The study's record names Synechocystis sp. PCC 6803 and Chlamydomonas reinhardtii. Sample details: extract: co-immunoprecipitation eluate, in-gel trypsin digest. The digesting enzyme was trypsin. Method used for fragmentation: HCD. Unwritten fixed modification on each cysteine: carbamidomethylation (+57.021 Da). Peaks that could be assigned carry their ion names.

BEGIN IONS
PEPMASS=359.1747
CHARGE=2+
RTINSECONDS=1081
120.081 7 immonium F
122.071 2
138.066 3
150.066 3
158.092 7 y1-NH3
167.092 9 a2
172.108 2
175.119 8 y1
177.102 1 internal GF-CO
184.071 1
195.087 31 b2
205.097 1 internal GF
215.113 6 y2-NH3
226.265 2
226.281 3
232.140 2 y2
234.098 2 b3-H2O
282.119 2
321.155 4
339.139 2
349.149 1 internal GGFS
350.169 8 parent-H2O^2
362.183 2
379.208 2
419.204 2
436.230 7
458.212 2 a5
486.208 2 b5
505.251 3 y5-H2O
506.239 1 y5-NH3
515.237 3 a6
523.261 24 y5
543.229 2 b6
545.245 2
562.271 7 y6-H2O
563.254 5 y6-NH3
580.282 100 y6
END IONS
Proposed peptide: HGGFSGR
Confidence: likely, 75%
Next best: HGGSFGR - unlikely, 20%
Neutral mass: 716.335 Da